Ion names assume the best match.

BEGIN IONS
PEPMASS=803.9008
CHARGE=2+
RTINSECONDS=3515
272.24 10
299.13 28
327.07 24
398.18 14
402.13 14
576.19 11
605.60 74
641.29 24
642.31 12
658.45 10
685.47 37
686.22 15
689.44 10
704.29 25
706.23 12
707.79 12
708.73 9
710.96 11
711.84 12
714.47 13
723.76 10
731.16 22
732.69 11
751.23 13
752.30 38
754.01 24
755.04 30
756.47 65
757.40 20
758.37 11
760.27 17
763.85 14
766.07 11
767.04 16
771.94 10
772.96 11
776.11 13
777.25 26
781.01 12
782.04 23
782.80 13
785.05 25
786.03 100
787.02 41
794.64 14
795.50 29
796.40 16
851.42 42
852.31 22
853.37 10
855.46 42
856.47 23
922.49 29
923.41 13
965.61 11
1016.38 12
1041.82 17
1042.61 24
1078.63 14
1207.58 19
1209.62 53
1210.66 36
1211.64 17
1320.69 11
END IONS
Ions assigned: 685.47 y6 | 756.47 y7 | 855.46 y8 | 1041.82 y9 | 1209.62 y11 | 605.60 y11++ | 327.07 b2 | 398.18 b3 | 752.30 b6 | 851.42 b7 | 922.49 b8 | 299.13 a2 | 757.40 y7 isotope | 852.31 b7 isotope | 856.47 y8 isotope | 923.41 b8 isotope | 1210.66 y11 isotope
Peptide: M(+31.99)YAPAWVAPEALQK
Assignment confidence: 40%
Runners-up: other (60%)
Measured neutral mass: 1605.787 Da

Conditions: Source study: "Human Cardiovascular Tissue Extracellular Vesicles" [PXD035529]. Conditions of this sample: organism: Homo sapiens; material: carotid artery tissue extracellular vesicles. The digestion used trypsin. Fragmentation by CID; spectra measured on Orbitrap Fusion Lumos. The fragment scans are low resolution (about ±0.5 m/z).